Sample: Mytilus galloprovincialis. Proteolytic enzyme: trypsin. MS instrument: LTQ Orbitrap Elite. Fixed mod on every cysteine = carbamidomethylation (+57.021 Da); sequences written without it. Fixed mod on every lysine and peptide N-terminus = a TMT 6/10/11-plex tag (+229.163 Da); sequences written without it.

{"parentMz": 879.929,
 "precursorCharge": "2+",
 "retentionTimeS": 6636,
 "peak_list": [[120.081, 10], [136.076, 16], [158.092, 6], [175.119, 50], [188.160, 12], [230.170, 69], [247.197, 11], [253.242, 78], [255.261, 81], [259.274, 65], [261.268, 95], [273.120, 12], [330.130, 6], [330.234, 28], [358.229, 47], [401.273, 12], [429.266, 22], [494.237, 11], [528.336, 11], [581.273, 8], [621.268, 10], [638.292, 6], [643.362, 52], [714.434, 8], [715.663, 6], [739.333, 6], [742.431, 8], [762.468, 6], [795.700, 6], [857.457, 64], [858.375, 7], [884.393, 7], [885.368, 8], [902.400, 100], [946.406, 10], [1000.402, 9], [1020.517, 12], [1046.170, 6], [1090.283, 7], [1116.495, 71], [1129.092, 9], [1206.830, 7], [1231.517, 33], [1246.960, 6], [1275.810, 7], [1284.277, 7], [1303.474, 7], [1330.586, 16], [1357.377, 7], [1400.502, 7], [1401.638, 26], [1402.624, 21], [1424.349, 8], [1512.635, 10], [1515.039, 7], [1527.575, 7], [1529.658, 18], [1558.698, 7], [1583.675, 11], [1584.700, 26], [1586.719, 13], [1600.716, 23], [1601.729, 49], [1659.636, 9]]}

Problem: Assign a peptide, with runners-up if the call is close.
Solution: QAVDVDYTGSGFDR
Match probability: 0.99

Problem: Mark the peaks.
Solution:
| m/z | ion |
|---|---|
| 120.081 | imm(F) |
| 136.076 | imm(Y) |
| 158.092 | y1-NH3 |
| 175.119 | y1 |
| 230.170 | whole tag |
| 273.120 | y2-NH3 |
| 330.130 | DVD internal |
| 330.234 | a1 |
| 358.229 | b1 |
| 401.273 | a2 |
| 429.266 | b2 |
| 494.237 | y4 |
| 528.336 | b3 |
| 581.273 | y5 |
| 621.268 | y6-NH3 |
| 638.292 | y6 |
| 643.362 | b4 |
| 714.434 | a5 |
| 739.333 | y7 |
| 742.431 | b5 |
| 857.457 | b6 |
| 884.393 | y8-H2O |
| 885.368 | y8-NH3 |
| 902.400 | y8 |
| 1000.402 | y9-NH3 |
| 1020.517 | b7 |
| 1116.495 | y10 |
| 1231.517 | y11 |
| 1330.586 | y12 |
| 1401.638 | y13 |

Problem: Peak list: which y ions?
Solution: y1, y4, y5, y6, y7, y8, y10, y11, y12 and y13.

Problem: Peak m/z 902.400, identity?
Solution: The ion y8 accounts for m/z 902.400: the last 8 residues (YTGSGFDR), charge 1+.

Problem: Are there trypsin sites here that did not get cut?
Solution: No missed sites.